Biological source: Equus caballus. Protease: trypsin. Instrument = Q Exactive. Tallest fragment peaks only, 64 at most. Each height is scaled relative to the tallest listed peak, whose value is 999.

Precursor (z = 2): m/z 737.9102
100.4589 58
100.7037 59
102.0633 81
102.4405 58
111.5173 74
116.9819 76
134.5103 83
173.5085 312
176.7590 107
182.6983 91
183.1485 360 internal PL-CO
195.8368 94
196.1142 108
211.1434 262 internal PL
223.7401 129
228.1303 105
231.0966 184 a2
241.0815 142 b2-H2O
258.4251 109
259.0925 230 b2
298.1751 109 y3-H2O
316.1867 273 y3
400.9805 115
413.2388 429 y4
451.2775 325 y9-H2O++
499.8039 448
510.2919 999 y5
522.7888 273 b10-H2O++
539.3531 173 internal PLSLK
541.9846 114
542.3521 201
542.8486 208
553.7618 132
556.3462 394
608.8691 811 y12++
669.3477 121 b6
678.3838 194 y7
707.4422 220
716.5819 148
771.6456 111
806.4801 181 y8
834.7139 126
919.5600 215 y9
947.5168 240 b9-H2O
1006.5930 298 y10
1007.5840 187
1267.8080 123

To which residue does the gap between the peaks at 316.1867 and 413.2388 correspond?
Between the peaks lies a gap of 97.0521, matching proline (P), for which the residue mass is 97.0528.

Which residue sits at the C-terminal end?
Serine, i.e. S.

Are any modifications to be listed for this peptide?
No reportable modification.

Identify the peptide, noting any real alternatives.
* EEPLSLKPAPPPIS, 99%

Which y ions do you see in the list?
y3, y4, y5, y7, y8, y9, y10 and y12.

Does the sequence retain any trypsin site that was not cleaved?
No site was missed.

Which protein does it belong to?
Fibrinogen beta chain (FGB, F6PH38), residues 58 to 71.